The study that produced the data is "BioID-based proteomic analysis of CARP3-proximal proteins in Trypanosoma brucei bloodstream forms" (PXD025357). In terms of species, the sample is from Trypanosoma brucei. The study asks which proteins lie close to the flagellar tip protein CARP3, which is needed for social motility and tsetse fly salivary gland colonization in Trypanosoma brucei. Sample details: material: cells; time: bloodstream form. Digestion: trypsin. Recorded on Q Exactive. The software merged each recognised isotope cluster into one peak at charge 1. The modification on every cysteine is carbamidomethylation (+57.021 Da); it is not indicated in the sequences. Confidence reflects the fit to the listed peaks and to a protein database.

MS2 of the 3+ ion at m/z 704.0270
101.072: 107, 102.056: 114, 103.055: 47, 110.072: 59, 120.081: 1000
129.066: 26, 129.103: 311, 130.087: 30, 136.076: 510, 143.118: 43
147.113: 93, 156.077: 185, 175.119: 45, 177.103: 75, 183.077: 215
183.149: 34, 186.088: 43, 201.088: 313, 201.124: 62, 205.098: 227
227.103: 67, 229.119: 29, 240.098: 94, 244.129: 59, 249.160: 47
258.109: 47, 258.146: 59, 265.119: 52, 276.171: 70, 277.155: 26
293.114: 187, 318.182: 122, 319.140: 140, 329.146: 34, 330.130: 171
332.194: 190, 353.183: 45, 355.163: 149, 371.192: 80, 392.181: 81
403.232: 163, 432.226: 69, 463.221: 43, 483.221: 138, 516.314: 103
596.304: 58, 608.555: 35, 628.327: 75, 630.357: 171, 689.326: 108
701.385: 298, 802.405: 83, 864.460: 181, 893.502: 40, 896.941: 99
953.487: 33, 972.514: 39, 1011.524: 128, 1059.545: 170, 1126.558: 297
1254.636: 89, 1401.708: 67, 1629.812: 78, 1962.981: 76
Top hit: FGLYEVFKDFYANLAGQK
Confidence in the match: 0.99
Alternative assignments: none found
Modified residues: none | Precursor error: +1.0 ppm | Bonds covered: 15 of 17 | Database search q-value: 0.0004 | From protein: Mitochondrial carrier protein, putative (Tb09.211.1750, Q38DX9) | Protein positions: 99-116 | Species: Trypanosoma brucei | Measured neutral mass: 2109.059 Da
Explained peaks:
147.113: y1
332.194: y3
403.232: y4
516.314: y5
630.357: y6
701.385: y7
864.460: y8
1011.524: y9
1126.558: y10
1254.636: y11
1401.708: y12
1629.812: y14
896.941: y15^2
953.487: y16^2
1962.981: y17
205.098: b2
318.182: b3
129.103: y1-18
130.087: y1-17
258.146: y2-17
177.103: a2
129.066: AG internal
186.088: AN internal
201.124: EV-28 internal
229.119: EV internal
244.129: KD internal
249.160: LY-28 internal
265.119: YE-28 internal
276.171: FK internal
277.155: LY internal
293.114: YE internal
392.181: YEV internal
463.221: GLYE internal
101.072: immonium Q
102.056: immonium E
120.081: immonium F
136.076: immonium Y